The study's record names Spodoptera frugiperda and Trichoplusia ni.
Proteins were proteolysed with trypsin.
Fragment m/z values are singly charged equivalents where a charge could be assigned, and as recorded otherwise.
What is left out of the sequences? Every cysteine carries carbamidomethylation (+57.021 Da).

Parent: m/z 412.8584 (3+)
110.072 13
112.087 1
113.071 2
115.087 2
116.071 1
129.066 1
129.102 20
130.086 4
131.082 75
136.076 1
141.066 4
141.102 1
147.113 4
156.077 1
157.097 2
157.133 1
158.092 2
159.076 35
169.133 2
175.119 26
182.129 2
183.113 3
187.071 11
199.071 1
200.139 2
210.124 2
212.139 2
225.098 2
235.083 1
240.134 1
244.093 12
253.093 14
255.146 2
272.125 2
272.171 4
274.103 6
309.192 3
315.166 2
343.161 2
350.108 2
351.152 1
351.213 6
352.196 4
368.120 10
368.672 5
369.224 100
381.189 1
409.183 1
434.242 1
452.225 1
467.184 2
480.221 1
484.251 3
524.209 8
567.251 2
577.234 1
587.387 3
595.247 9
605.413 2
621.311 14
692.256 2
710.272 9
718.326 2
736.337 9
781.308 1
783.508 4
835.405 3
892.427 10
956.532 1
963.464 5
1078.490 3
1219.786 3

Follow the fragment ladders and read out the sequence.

The 3+ precursor ion, m/z 412.8584, has neutral mass 1235.553 Da.

Take water plus a proton (19.018) as the start and read the y series from the C-terminus:
y1 175.119: +156.101 = R
y2 272.171: +97.052 = P
y3 369.224: +97.053 = P
y4 484.251: +115.027 = D
y5 621.311: +137.060 = H
y6 736.337: +115.026 = D
y7 835.405: +99.068 = V
y8 892.427: +57.022 = G
y9 963.464: +71.037 = A
y10 1078.490: +115.026 = D
How far from the last y ion to MH+? 158.07 = perhaps A + S, or G + T (order unknown)

We read the b series from the N-terminus, starting from a proton (1.007):
b2 159.076: +158.069 = perhaps A + S, or G + T (order unknown)
b3 274.103: +115.027 = D

These singly charged ions give only part of the sequence: [gap 158.069]DAGVDHDPPR.

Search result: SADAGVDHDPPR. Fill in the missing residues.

Gap 158.069 -> SA (158.069)
Calculated mass 1235.553 Da; observed 1235.553 Da.

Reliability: 0.99
Marked peaks:
mz,ion
110.072,immonium H
112.087,immonium R-NH3
129.066,int(AG)
129.102,int(GV-CO)
131.082,a2+
141.066,b2-H2O+
157.097,int(GV)
158.092,y1-NH3+
159.076,b2+
175.119,y1+
187.071,int(AD)
225.098,int(DH-CO)
244.093,int(DAG)
253.093,int(DH)
255.146,y2-NH3+
272.125,int(GVD)
272.171,y2+
274.103,b3+
343.161,int(DAGV)
351.213,y3-H2O+
352.196,y3-NH3+
368.120,int(DHD)
368.672,y6++
369.224,y3+
409.183,int(GVDH)
484.251,y4+
621.311,y5+
718.326,y6-H2O+
736.337,y6+
835.405,y7+
892.427,y8+
963.464,y9+
1078.490,y10+